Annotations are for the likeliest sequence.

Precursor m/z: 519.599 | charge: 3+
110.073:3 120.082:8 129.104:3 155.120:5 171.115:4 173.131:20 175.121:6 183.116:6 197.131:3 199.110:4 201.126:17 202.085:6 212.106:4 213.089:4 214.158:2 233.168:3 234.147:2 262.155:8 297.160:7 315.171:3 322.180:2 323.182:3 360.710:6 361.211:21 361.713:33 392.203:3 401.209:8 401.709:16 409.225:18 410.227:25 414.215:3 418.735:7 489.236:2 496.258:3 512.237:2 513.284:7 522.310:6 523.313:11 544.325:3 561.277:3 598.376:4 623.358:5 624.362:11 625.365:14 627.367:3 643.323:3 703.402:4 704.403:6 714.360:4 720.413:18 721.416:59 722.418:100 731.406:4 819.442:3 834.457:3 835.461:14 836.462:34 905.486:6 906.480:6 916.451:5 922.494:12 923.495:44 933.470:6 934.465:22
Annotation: {"175.121": "y1", "544.325": "y5", "414.215": "y4-NH3", "214.158": "a2", "110.073": "Imm-H"}
Peptide matches:
- QIIQDMHM[+15.9949]LAQGR | 30%
- QIIQDM[+15.9949]HMLAQGR | 20%

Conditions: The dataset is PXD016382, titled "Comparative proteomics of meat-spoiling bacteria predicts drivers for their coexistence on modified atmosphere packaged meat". Experimental condition: material: bacterial cells; medium: meat simulation medium; time: exponential growth phase. Digested with trypsin. The spectra come from Q Exactive HF-X, and fragmentation was by HCD.